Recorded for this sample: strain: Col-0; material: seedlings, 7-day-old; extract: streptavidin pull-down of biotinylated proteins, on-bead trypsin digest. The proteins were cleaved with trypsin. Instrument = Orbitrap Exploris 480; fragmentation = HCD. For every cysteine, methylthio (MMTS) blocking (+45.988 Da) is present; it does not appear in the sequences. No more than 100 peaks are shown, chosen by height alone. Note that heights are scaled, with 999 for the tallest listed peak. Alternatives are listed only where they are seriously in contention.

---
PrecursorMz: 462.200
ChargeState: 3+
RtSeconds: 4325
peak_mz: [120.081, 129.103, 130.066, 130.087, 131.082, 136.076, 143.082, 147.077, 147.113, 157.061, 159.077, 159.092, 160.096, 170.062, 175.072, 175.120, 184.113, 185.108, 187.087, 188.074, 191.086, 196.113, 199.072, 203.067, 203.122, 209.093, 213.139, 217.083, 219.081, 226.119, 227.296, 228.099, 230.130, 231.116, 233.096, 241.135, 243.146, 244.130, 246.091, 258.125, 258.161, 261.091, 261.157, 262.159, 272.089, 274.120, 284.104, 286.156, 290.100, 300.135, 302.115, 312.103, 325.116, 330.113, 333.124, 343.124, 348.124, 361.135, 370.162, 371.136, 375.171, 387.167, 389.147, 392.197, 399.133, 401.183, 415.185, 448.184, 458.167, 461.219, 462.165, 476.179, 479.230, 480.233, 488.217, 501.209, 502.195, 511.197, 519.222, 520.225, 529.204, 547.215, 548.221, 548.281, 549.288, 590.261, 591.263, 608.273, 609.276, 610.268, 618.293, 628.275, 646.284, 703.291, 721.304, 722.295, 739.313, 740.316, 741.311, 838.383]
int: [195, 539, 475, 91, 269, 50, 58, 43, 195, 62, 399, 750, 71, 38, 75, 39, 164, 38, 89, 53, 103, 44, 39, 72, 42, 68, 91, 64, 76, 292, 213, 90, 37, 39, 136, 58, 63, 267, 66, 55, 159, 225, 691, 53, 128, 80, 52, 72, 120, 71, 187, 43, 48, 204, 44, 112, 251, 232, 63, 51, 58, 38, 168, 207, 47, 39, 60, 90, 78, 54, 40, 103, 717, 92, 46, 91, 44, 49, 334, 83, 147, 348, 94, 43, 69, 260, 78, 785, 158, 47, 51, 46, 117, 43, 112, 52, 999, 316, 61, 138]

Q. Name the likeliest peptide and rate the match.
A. ASSDWVMESMNK
Probability: 99%

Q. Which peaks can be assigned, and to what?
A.
* 147.113 = y1+
* 261.157 = y2+
* 131.082 = y2++
* 392.197 = y3+
* 479.230 = y4+
* 608.273 = y5+
* 739.313 = y6+
* 370.162 = y6++
* 838.383 = y7+
* 159.077 = b2+
* 361.135 = b4+
* 547.215 = b5+
* 646.284 = b6+
* 129.103 = y1-H2O+
* 130.087 = y1-NH3+
* 243.146 = y2-H2O+
* 244.130 = y2-NH3+
* 375.171 = y3-NH3+
* 461.219 = y4-H2O+
* 231.116 = y4-H2O++
* 590.261 = y5-H2O+
* 721.304 = y6-H2O+
* 228.099 = b3-H2O+
* 343.124 = b4-H2O+
* 529.204 = b5-H2O+
* 628.275 = b6-H2O+
* 519.222 = a5+
* 618.293 = a6+
* 147.077 = int SS-CO
* 157.061 = int SS-H2O
* 175.072 = int SS
* 191.086 = int SM-CO
* 199.072 = int ES-H2O
* 203.067 = int SD
* 217.083 = int ES
* 219.081 = int SM
* 233.096 = int ME-CO
* 246.091 = int MN
* 258.161 = int WV-CO
* 261.091 = int ME
* 272.089 = int SSD-H2O
* 274.120 = int DW-CO
* 286.156 = int WV
* 290.100 = int SSD
* 302.115 = int DW
* 330.113 = int MES-H2O
* 333.124 = int SMN
* 348.124 = int MES
* 371.136 = int SDW-H2O
* 389.147 = int SDW
* 401.183 = int DWV
* 462.165 = int ESMN
* 476.179 = int SSDW
* 488.217 = int SDWV
* 159.092 = imm(W)
* 160.096 = imm(W) M+1
* 262.159 = y2+ M+1
* 480.233 = y4+ M+1
* 520.225 = a5+ M+1
* 548.221 = b5+ M+1
* 591.263 = y5-H2O+ M+1
* 609.276 = y5+ M+1
* 740.316 = y6+ M+1

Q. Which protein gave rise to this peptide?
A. Phenylalanine ammonia-lyase 2 (PAL2, P45724), residues 93 to 104; it is shared, with other genes numbering 3.

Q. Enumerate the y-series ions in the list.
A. y1, y2, y3, y4, y5, y6 and y7.